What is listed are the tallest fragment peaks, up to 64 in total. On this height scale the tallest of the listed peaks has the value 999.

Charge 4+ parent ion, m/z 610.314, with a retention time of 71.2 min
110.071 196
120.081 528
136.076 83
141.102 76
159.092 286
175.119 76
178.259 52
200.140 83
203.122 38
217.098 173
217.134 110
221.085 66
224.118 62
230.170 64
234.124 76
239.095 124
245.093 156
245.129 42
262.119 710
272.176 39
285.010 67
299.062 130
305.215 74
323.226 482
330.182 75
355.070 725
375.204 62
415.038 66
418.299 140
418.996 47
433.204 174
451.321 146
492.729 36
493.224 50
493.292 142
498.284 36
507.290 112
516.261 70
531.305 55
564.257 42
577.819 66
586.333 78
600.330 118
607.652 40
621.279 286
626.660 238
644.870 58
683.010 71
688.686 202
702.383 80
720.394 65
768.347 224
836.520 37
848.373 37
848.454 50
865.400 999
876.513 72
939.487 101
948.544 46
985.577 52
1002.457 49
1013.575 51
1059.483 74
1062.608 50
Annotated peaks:
ion	m/z
y1	175.119
y4	493.224
y5	564.257
y6	621.279
y7	768.347
y8	865.400
y8++	433.204
y9	1002.457
y10	1059.483
y8-NH3	848.373
y9-H2O++	492.729
imm. H	110.071
imm. F	120.081
imm. W	159.092
cleaved tag	305.215
Sequence: [TMTpro]-FNIWGGSLSLGHPFGATGC[Carbamidomethyl]R
Match probability: 90%
Molecular formula: C104[13C]7H165N29[15N]2O29S
Share of listed intensity explained: 35%
Protein match: Trifunctional enzyme subunit beta, mitochondrial (Hadhb, Q99JY0)
Observed mass: 2437.227 Da
Order taken from the database: F1-L10, T17-C19

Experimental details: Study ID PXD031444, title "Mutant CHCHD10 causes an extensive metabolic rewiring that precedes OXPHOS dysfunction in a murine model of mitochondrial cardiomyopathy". organism=Mus musculus. Sample details: material: heart. The enzyme used for digestion was trypsin. These are HCD spectra acquired on Orbitrap Fusion Lumos.